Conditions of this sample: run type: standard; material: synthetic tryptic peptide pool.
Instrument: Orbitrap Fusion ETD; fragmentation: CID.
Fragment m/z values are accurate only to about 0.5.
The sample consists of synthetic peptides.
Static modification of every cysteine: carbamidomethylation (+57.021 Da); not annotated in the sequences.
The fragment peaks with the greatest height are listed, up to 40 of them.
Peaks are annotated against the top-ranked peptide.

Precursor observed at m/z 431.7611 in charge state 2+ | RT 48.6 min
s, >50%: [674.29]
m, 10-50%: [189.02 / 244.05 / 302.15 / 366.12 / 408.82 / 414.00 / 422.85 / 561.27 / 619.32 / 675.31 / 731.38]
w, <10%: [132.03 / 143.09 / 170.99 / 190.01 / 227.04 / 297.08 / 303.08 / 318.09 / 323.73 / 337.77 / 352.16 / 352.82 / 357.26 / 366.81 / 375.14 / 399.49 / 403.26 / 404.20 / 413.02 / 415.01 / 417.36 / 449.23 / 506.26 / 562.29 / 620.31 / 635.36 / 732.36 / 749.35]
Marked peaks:
  132.03 y1
  189.02 y2
  302.15 y3
  449.23 y4
  506.26 y5
  619.32 y6
  244.05 b2
  357.26 b3
  561.27 b5
  674.29 b6
  731.38 b7
  366.12 b7^2
  170.99 y2-18
  227.04 b2-17
  422.85 precursor-18^2
  562.29 b5+i
  620.31 y6+i
  675.31 b6+i
  732.36 b7+i
Likeliest peptide: SRLGFLGL, high
Chemical formula: C40H67N11O10
Share of listed intensity explained: 80%
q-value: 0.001